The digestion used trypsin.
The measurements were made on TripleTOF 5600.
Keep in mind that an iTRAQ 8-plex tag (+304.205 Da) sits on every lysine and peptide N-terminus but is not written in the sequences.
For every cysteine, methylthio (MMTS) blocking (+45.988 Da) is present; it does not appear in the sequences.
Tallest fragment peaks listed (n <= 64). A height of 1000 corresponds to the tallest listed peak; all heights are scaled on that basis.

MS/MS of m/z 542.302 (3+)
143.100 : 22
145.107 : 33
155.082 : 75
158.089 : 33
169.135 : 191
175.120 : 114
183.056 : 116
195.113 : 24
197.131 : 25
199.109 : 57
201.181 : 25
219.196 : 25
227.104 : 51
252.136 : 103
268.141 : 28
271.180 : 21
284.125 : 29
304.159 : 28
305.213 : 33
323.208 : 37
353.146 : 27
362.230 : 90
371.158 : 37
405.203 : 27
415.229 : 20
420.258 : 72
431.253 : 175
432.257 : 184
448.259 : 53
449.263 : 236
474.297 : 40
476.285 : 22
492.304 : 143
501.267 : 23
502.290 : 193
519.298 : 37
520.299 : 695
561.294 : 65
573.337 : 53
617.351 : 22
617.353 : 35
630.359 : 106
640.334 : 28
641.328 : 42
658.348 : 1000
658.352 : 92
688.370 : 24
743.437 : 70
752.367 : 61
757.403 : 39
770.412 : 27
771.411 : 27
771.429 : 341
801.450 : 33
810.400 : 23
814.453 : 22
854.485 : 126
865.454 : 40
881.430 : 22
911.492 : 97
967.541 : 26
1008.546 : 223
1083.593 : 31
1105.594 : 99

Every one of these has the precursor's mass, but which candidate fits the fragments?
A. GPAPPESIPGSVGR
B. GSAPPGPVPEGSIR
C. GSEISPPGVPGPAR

Candidate B: GSAPPGPVPEGSIR.

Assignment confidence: almost certain, 99%
Fragment ions: b(3) (520.299); b(6) (771.429); b(2) (449.263); y(10) (1008.546); b(3)-H2O (502.290); y(4) (432.257); b(2)-H2O (431.253); a(3) (492.304); y(8) (854.485); y(1) (175.120); y(11) (1105.594); y(9) (911.492); y(6) (658.352); b(1) (362.230); int PG (155.082); a(6) (743.437); y(5) (561.294); y(6)-NH3 (641.328); b(4) (617.353); y(1)-NH3 (158.089); tag ion (305.213); int PEG (284.125); y(6)-H2O (640.334); b(8) (967.541); int PP (195.113); y(2)-NH3 (271.180); y(4)-NH3 (415.229)